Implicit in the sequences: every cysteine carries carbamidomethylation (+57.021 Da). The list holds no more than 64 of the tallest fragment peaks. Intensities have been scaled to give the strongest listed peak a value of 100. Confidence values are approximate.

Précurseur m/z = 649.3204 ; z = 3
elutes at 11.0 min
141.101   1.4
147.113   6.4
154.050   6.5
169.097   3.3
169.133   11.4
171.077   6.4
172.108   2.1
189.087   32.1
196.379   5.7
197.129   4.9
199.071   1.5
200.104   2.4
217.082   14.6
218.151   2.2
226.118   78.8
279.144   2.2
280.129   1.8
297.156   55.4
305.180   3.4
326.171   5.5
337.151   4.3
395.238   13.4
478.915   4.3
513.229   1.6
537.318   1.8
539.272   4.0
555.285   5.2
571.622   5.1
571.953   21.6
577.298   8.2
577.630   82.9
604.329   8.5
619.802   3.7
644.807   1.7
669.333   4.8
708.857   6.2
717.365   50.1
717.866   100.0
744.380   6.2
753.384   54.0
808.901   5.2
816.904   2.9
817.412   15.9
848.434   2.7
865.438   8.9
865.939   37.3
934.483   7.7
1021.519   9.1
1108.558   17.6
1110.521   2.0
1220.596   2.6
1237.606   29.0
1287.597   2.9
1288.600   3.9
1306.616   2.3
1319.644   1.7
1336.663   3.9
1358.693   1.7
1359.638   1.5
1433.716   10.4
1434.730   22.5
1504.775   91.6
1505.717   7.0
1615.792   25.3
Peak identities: 1504.78 is y15 | 297.16 is int PQA | 717.37 is y14^2+ | 189.09 is a2 | 1237.61 is y12 | 1615.79 is y16-17 | 1108.56 is y11 | 217.08 is b2 | 1433.72 is y14 | 1021.52 is y10 | 865.44 is y17^2+ | 604.33 is y6 | 577.30 is y17^3+ | 934.48 is y9 | 147.11 is y1 | 744.38 is y15-17^2+ | 708.86 is y14-17^2+ | 326.17 is int PVE | 1336.66 is y13 | 305.18 is y3 | 816.90 is y16^2+ | 1220.60 is y12-17 | 218.15 is y2 | 1319.64 is y13-17 | 513.23 is b5 | 199.07 is b2-18
Match: SEPQAPVESSSSRPTTSAK - confident
Elemental formula: C79H132N24O33; Error: +0.3 ppm; Bond coverage: 13 of 18; Protein's organism: Sordaria macrospora; Neutral mass: 1944.939 Da; Residues the ladder does not order: S1-E2, S11-R13, P14-T16

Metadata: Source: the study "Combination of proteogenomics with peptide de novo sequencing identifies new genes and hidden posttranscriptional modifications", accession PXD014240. In terms of species, the sample is from Sordaria macrospora. Recorded for this sample: strain: R19027 (wild type); genotype: wild type; genome: PRJNA391581; material: mycelium; time: 7 days; medium: BMM liquid medium; method: trypsin digestion, pH 8. Protease used: trypsin.